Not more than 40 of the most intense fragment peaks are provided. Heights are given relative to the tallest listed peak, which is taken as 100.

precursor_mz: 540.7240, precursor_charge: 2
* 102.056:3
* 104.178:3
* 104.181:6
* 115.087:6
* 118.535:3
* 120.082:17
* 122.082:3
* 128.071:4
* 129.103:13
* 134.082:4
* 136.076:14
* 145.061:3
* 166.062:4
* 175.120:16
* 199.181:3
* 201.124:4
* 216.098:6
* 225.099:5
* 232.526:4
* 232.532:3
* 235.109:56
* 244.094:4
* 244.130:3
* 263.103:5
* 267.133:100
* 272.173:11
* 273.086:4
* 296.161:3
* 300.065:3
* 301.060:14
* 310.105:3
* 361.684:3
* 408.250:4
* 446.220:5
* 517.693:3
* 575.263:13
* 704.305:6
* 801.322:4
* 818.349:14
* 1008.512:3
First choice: DFNEEC(+71.04)PR
Posterior probability: 0.90
Mods: propionamide on C6 | Formula: C44H65N13O17S | Calculated monoisotopic mass: 1079.4342 Da | Mass error: -0.7 ppm | Intensity explained: 39% | Backbone bonds with an ion: 6 of 7 | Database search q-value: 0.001 | Protein's organism: Mus musculus | Neutral mass: 1079.433 Da | Stretches of unproven order: D1-F2
Interpreted peaks: 175.120 = y1 +R | 272.173 = y2 +P | 446.220 = y3 +C(+71.04) | 575.263 = y4 +E | 704.305 = y5 +E | 818.349 = y6 +N | 263.103 = b2 +DF | 801.322 = y6-NH3 | 235.109 = a2 | 102.056 = E immonium | 120.082 = F immonium

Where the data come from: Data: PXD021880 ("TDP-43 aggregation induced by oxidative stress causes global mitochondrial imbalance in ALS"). This sample is of Mus musculus origin. Proteins were subjected to digestion with trypsin. MS/MS acquired on Q Exactive HF. The software merged each recognised isotope cluster into one peak at charge 1.